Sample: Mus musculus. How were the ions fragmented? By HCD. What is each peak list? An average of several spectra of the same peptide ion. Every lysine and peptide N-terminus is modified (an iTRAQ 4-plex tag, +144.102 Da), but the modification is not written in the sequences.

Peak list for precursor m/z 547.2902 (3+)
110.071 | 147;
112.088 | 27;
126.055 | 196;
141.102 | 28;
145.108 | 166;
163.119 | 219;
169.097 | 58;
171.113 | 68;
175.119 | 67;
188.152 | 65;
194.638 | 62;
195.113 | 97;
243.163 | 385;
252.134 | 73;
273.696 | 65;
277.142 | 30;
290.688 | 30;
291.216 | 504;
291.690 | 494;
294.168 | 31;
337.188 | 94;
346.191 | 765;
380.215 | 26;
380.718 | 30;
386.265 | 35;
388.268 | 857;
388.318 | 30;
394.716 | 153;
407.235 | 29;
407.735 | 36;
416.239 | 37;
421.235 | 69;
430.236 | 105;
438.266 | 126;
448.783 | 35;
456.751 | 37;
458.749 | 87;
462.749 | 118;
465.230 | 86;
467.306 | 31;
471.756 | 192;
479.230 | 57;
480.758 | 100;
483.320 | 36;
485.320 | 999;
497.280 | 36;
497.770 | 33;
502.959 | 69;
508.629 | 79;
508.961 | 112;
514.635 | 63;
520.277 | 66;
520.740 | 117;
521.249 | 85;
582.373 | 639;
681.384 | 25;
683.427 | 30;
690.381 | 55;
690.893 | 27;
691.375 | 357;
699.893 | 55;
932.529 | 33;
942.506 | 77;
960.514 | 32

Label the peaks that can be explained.
y1 +K	291.22
y2 +P	388.27
y2++	194.64
y3 +P	485.32
y3++	243.16
y4 +P	582.37
y4++	291.69
y5 +T	683.43
b2 +HR	438.27
b7++	479.23
y3-H2O	467.31
b5-H3PO4	691.38
b5-H3PO4++	346.19
b6-H3PO4++	394.72
b7-H3PO4++	430.24
b8-H3PO4	960.51
b8-H3PO4++	480.76
b8-H2O++	520.74
precursor-H3PO4+++	514.64
internal-PA-CO	141.10
internal-PA	169.10
internal-PP	195.11
immonium H	110.07
immonium R-NH3	112.09
tag ion	145.11
b8-H2O++ M+1	521.25

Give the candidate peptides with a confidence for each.
HRPSS[+79.9663]PATPPPK (good, 90%); HRPS[+79.9663]SPATPPPK (speculative, 5%)

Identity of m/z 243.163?
That peak, m/z 243.163, is y3++: the last 3 residues (PPK), charge 2+.